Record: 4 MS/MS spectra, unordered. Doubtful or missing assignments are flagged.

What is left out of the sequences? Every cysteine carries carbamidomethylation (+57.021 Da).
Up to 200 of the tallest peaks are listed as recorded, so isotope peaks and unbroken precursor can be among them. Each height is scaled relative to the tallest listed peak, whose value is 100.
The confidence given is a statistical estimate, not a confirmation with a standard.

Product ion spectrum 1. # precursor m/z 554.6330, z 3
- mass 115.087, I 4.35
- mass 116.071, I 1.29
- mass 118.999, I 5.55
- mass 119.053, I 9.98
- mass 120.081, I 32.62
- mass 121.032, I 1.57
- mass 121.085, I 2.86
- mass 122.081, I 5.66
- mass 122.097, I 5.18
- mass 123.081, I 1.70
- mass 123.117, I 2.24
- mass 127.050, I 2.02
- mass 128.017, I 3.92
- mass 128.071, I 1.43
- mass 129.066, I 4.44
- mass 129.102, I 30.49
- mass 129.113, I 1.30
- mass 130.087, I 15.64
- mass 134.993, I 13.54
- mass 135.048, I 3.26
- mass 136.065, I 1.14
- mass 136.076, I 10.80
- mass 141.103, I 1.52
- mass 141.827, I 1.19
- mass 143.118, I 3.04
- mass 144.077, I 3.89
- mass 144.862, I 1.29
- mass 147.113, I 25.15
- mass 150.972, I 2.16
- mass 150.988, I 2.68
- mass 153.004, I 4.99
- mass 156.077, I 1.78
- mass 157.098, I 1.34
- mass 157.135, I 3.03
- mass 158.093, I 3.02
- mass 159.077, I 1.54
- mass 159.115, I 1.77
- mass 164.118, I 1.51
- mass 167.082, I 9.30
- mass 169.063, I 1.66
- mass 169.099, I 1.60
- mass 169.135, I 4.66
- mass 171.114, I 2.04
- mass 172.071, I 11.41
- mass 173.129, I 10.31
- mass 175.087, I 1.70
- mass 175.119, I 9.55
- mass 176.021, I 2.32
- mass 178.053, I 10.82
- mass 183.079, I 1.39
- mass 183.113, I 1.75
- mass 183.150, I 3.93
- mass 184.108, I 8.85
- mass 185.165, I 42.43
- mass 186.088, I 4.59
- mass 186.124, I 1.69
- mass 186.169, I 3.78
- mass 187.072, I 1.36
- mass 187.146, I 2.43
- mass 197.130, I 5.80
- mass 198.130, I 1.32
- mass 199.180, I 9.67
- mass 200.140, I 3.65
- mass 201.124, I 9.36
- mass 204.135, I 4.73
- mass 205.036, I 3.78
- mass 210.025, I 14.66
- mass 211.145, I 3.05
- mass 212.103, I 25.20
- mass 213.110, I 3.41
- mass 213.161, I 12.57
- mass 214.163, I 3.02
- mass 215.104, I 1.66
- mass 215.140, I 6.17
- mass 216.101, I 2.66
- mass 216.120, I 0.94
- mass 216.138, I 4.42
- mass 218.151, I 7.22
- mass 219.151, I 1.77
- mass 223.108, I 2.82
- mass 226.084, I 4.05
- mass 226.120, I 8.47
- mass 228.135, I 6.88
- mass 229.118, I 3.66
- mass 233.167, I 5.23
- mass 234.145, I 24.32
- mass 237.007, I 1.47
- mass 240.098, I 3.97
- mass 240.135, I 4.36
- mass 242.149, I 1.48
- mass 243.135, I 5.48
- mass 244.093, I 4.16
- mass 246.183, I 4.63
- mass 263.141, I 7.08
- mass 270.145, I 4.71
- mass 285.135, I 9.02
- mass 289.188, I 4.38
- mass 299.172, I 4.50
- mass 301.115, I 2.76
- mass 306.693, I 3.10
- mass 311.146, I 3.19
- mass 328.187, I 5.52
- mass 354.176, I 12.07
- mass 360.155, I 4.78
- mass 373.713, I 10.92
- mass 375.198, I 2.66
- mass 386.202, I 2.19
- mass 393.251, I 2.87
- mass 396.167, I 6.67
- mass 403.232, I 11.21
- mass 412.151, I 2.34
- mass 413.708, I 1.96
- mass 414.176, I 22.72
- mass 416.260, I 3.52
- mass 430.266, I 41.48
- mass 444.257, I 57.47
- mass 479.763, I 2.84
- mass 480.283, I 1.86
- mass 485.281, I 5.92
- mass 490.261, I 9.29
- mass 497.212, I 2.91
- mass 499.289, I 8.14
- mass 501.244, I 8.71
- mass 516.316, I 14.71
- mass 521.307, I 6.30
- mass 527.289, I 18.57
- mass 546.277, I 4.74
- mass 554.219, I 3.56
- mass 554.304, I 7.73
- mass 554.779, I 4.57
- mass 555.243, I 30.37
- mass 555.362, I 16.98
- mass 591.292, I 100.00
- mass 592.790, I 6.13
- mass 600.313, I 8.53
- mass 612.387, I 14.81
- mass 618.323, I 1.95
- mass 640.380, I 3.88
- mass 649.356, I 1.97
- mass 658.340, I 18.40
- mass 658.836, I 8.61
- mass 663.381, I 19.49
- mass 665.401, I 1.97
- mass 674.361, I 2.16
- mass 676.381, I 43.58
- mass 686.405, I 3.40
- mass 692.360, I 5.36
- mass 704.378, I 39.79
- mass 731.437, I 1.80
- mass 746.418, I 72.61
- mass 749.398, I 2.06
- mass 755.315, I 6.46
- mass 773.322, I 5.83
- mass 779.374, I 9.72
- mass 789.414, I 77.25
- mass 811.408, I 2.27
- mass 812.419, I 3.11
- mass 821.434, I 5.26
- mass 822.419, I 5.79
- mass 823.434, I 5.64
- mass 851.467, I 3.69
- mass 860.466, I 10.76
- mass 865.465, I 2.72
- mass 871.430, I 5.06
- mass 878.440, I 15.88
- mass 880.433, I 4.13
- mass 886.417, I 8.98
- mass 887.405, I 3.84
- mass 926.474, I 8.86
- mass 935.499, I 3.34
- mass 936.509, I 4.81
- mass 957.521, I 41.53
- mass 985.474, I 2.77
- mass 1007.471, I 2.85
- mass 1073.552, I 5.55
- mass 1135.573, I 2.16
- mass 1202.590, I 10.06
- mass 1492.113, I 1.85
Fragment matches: 147.11 [y_1+ +K], 246.18 [y_2+ +V], 393.25 [y_3+ +F], 197.13 [y_3++], 521.31 [y_4+ +Q], 649.36 [y_5+ +Q], 746.42 [y_6+ +P], 373.71 [y_6++], 860.47 [y_7+ +N], 957.52 [y_8+ +P], 444.26 [b_4+], 591.29 [b_5+ +M(+15.99)], 704.38 [b_6+ +I], 129.10 [y_1-H2O+], 130.09 [y_1-NH3+], 527.29 [y_9-NH3++], 640.38 [b_6-CH4SO+], 129.11 [a_1+], 416.26 [a_4+], 676.38 [a_6+], 554.30 [prec+++], 354.18 [int. PQQ], 501.24 [int. PQQF], 600.31 [int. PQQFV], 120.08 [imm(F)], 121.09 [imm(F) isotope]
Sequence: RSSLM(+15.99)IPNPQQFVK via the M+1 peak (confidence 99%)

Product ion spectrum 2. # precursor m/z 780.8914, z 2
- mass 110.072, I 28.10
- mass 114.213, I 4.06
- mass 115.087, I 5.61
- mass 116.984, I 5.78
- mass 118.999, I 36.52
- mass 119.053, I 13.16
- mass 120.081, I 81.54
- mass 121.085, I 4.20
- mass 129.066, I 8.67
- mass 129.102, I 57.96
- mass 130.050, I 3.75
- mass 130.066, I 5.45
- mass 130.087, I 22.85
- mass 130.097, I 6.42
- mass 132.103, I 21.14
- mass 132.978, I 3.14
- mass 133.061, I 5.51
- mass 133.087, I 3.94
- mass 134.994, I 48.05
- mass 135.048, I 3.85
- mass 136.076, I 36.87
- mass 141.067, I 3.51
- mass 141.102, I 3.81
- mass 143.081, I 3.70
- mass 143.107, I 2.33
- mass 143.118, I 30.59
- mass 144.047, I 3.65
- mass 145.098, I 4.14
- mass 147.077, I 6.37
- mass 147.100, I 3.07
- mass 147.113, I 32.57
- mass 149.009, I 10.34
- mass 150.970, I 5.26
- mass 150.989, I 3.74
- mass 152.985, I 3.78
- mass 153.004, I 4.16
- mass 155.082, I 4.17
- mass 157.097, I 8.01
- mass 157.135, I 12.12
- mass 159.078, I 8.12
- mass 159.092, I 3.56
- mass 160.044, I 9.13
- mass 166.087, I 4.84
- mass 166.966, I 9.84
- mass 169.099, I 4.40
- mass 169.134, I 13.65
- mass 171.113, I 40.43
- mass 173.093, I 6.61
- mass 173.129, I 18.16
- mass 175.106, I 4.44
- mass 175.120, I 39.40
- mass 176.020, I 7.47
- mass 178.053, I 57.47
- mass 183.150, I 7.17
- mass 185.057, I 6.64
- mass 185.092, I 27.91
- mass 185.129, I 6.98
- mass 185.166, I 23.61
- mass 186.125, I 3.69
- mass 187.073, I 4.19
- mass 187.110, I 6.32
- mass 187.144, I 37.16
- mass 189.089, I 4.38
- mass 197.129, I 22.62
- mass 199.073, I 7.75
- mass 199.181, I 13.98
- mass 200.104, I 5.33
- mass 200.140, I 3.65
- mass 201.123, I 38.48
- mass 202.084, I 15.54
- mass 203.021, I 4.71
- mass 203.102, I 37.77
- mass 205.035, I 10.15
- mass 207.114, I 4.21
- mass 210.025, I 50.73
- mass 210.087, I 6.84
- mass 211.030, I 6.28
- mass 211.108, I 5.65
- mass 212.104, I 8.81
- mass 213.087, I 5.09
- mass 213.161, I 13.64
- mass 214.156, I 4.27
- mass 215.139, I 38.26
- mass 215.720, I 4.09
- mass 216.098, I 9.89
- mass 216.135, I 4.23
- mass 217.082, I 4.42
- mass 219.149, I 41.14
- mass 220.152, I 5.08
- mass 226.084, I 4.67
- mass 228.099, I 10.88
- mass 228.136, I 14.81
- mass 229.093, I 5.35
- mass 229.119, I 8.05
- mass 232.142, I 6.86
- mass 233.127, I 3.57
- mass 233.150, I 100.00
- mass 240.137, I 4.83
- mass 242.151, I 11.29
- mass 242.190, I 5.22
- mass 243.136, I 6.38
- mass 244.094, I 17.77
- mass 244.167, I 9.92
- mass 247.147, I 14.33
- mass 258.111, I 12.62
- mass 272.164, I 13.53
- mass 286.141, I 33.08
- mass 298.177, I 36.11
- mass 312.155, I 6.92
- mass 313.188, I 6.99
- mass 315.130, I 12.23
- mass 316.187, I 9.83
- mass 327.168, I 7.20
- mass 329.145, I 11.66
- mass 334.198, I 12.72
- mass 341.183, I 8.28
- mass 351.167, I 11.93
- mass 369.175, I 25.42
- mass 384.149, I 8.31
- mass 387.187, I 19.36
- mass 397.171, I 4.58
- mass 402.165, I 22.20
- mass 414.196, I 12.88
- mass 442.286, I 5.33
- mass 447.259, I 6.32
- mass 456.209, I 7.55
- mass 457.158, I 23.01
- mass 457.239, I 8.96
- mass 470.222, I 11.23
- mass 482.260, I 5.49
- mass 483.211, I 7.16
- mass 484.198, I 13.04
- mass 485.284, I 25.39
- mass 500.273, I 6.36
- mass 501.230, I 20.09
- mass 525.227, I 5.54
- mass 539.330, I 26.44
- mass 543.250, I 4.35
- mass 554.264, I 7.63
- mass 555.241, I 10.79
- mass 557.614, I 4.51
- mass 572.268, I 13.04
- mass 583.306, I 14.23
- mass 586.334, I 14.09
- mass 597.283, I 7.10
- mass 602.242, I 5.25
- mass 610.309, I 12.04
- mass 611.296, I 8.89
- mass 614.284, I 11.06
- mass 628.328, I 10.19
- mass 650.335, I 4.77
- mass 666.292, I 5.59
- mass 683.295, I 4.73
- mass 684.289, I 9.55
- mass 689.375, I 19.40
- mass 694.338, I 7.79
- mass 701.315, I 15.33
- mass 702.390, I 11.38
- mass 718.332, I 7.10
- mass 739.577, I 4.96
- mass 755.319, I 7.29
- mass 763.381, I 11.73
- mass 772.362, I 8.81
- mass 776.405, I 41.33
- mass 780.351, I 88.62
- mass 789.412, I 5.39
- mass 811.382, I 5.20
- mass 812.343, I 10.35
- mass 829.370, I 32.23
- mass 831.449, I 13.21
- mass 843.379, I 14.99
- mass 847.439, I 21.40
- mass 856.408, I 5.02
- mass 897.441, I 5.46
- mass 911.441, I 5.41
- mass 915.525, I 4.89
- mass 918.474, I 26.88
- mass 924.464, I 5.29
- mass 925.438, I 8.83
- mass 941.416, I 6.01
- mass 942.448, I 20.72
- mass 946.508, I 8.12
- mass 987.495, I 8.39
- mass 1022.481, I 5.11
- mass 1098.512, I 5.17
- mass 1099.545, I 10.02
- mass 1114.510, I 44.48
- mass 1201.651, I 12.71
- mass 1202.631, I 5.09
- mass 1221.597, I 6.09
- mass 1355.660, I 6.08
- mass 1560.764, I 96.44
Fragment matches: 132.10 [y_1+ +L], 233.15 [y_2+ +T], 334.20 [y_3+ +T], 171.11 [b_2+ +VA], 501.23 [b_5+ +SNE], 572.27 [b_6+ +A], 701.32 [b_7+ +E], 829.37 [b_8+ +Q], 942.45 [b_9+ +L], 1114.51 [b_11+ +GD], 215.14 [y_2-H2O+], 316.19 [y_3-H2O+], 240.14 [b_3-H2O+], 484.20 [b_5-NH3+], 554.26 [b_6-H2O+], 555.24 [b_6-NH3+], 683.30 [b_7-H2O+], 684.29 [b_7-NH3+], 812.34 [b_8-NH3+], 925.44 [b_9-NH3+], 143.12 [a_2+], 286.14 [int. LGD], 315.13 [int. NEA], 329.15 [int. AEQ], 387.19 [int. GDLT], 402.17 [int. ASNE], 414.20 [int. QLGD]
Sequence: VASNEAEQLGDLTTL (confidence 95%)

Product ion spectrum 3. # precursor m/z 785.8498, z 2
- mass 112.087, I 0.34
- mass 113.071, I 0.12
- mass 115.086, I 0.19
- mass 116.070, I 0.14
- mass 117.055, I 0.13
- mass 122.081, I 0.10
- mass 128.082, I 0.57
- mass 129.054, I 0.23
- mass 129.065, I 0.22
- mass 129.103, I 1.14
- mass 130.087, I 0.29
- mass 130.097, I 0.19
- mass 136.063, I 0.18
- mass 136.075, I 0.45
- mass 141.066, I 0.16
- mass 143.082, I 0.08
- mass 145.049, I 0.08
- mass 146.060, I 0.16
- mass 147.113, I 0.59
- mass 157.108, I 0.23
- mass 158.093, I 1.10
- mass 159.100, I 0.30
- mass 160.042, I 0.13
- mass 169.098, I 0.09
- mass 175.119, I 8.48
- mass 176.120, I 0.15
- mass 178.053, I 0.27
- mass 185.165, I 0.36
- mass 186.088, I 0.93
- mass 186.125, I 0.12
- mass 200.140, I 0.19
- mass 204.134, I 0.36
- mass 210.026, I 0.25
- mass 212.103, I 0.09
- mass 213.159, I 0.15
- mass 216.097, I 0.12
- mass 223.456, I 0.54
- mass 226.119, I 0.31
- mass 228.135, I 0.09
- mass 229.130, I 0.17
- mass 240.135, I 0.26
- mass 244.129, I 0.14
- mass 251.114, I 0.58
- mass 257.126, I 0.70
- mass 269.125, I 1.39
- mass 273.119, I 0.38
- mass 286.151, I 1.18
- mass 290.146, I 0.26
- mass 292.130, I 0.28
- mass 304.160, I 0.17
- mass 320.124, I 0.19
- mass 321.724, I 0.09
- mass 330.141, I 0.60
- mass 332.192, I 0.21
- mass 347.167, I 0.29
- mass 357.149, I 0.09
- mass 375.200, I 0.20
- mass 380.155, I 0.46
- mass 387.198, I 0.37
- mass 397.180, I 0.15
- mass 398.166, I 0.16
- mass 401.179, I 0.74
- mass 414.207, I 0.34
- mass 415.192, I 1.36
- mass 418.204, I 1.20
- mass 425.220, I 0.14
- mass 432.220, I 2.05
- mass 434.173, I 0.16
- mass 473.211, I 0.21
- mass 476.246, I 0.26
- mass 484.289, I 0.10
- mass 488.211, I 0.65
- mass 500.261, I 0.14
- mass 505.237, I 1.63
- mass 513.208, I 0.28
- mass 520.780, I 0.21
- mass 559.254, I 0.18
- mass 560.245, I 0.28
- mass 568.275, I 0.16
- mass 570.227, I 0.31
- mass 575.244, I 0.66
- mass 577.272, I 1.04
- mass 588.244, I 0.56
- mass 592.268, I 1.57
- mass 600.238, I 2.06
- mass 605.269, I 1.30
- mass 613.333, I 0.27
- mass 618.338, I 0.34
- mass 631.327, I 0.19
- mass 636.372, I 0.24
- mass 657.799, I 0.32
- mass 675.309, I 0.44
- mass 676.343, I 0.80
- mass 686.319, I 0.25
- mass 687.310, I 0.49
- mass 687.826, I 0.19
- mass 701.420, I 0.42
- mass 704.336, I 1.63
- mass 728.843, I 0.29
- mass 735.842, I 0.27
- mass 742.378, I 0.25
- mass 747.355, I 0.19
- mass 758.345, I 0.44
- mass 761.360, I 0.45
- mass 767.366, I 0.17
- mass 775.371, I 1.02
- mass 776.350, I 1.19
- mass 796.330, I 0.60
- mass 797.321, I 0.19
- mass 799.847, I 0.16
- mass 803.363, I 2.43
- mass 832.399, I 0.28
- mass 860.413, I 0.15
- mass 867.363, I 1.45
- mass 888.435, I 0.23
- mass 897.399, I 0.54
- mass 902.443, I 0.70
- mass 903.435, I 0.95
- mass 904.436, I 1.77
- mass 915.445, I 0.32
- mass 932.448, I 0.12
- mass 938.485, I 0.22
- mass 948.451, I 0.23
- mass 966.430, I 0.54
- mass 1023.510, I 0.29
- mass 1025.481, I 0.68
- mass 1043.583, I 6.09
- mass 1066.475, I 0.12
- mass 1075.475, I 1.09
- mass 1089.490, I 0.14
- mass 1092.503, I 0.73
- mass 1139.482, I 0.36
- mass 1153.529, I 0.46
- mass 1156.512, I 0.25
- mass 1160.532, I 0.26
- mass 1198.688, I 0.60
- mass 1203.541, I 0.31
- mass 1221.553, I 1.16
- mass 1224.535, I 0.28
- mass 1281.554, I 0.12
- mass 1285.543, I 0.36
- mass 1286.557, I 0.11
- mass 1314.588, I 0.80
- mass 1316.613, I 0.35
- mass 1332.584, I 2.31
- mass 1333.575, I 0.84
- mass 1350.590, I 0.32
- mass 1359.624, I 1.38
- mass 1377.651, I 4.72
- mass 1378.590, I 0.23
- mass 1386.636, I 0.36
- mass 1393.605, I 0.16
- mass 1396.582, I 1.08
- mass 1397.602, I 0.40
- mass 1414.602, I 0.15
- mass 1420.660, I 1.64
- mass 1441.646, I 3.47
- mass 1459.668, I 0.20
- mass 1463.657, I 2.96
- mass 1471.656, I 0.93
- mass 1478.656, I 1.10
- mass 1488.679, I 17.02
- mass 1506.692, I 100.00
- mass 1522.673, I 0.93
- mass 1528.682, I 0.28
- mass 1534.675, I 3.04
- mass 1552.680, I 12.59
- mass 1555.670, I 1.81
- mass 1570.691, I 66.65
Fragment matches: 175.12 [y_1+ +R], 304.16 [y_2+ +E], 375.20 [y_3+ +A], 860.41 [y_7+], 1441.65 [y_12+], 867.36 [b_7+], 1396.58 [b_12+], 157.11 [y_1-H2O+], 158.09 [y_1-NH3+], 286.15 [y_2-H2O+], 686.32 [y_6-H2O+], 560.25 [y_9-NH3++], 803.36 [b_7-CH4SO+], 1570.69 [prec+], 112.09 [imm(R-NH3)], 136.08 [imm(Y)], 176.12 [y_1+ isotope]
Sequence: EYAAM(+15.99)EREEAAER (confidence 40%); other (confidence 60%)

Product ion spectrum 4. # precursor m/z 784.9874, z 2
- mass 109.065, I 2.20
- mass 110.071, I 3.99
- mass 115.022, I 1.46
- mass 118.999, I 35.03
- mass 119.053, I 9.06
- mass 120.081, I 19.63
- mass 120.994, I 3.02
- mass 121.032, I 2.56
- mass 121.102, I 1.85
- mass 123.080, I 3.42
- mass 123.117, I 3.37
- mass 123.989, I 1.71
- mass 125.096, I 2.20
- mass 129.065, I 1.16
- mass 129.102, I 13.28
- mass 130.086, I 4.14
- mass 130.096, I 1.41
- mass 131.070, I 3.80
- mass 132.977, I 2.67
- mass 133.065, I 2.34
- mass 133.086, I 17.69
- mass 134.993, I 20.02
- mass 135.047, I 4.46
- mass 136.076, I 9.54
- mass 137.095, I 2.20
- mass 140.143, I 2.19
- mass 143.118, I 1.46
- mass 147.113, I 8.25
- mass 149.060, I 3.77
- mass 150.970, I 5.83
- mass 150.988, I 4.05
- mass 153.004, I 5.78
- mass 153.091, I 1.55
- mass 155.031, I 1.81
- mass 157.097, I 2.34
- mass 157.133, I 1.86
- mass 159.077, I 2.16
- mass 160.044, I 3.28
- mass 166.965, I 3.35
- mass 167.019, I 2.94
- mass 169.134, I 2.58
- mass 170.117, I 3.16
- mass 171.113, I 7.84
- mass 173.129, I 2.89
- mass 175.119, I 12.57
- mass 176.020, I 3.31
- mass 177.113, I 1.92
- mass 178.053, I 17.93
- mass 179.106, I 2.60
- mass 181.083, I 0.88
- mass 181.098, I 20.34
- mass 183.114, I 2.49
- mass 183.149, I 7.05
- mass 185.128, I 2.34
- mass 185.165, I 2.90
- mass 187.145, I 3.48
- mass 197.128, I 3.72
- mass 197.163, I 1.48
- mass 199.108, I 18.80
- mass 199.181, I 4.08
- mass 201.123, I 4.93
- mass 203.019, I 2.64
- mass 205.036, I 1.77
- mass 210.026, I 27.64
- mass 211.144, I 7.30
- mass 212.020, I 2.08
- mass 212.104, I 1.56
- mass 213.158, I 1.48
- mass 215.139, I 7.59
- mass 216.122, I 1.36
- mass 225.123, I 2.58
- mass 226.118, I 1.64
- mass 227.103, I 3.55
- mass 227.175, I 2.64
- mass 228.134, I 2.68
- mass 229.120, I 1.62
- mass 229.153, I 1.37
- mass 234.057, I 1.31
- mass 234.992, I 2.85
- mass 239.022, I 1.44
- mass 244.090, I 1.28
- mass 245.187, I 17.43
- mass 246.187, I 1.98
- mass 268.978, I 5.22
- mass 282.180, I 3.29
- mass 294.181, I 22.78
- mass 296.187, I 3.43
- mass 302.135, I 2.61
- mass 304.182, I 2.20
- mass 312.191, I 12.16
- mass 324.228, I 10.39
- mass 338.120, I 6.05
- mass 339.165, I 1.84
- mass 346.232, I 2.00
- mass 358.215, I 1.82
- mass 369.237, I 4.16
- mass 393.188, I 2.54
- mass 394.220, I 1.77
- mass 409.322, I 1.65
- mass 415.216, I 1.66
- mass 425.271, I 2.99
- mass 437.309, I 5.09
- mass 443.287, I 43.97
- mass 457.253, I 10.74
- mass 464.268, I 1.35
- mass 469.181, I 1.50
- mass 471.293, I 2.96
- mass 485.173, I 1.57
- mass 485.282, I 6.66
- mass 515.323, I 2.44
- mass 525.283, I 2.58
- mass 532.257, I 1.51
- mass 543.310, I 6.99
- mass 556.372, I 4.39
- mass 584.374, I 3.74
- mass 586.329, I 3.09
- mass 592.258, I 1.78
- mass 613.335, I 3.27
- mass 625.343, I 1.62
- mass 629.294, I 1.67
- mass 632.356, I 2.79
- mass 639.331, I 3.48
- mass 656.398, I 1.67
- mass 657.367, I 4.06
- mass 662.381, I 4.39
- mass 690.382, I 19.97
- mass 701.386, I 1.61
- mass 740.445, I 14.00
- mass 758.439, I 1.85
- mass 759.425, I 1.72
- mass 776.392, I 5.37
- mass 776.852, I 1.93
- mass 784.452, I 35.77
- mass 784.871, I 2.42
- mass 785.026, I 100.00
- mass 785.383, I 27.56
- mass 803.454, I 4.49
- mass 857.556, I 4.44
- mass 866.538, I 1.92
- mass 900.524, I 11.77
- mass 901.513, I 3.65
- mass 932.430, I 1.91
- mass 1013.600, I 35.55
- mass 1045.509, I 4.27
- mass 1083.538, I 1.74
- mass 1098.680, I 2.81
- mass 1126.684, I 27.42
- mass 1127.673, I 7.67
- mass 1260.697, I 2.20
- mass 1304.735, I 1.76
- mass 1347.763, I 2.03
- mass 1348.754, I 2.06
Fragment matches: 245.19 [y_2+ +LL], 346.23 [y_3+ +T], 443.29 [y_4+ +P], 556.37 [y_5+ +I], 543.31 [b_5+], 690.38 [b_6+ +F], 394.22 [b_7++ +P], 900.52 [b_8+ +I], 1013.60 [b_9+ +L], 1126.68 [b_10+ +I], 227.18 [y_2-H2O+], 425.27 [y_4-H2O+], 199.11 [b_2-NH3+], 515.32 [a_5+], 294.18 [int. IPT-H2O], 302.14 [int. SDV], 312.19 [int. IPT], 324.23 [int. PIL], 358.22 [int. IFP], 415.22 [int. SDVI], 437.31 [int. PILI], 120.08 [imm(F)]
Sequence: KSDVIFPILIPTLL (confidence 85%); other (confidence 15%)

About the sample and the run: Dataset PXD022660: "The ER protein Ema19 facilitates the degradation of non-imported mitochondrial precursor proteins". Species in the dataset: Chlamydomonas reinhardtii and Saccharomyces cerevisiae. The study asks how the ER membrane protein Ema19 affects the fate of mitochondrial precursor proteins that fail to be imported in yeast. Protease: trypsin. Instrument | Q Exactive HF. Processing: isotope clusters collapsed and converted to charge 1; other peaks left as measured.